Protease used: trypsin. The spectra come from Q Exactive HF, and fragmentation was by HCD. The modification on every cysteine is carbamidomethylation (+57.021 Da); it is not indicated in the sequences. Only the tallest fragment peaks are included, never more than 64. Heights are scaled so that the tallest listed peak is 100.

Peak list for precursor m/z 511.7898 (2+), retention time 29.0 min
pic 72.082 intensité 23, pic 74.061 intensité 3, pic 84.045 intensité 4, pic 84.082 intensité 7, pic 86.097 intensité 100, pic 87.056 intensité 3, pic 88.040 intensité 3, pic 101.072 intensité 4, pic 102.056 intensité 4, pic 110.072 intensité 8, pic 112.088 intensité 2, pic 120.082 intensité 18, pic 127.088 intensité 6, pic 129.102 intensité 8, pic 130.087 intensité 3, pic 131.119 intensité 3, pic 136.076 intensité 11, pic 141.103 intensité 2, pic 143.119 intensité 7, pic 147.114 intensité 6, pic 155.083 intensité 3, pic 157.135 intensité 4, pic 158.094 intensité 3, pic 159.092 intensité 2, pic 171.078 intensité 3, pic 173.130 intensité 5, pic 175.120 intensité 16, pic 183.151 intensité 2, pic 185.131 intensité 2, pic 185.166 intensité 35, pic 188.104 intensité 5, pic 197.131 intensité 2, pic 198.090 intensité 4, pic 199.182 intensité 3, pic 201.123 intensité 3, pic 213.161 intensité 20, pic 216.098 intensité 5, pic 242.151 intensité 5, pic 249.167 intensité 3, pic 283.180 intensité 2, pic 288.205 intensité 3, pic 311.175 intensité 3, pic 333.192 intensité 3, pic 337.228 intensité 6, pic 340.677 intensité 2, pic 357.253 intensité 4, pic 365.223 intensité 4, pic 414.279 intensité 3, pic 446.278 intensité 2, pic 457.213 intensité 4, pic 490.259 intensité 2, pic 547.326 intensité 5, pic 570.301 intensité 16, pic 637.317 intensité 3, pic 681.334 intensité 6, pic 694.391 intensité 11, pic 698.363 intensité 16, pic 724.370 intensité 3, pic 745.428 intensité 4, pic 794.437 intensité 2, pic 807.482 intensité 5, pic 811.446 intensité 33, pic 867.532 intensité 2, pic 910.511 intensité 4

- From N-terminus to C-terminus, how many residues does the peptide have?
  9 residues long.

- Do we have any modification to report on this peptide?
  No reportable modification.

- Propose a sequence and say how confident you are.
  NTIFTLGTR
Posterior probability: 0.99

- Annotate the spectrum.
  74.061 = T immonium; 86.097 = L/I immonium; 87.056 = a1; 112.088 = R-NH3 immonium; 120.082 = F immonium; 158.094 = y1-NH3; 175.120 = y1; 188.104 = a2; 198.090 = b2-H2O; 216.098 = b2; 311.175 = b3-H2O; 333.192 = y3; 446.278 = y4; 547.326 = y5; 694.391 = y6; 807.482 = y7

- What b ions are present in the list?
  b2.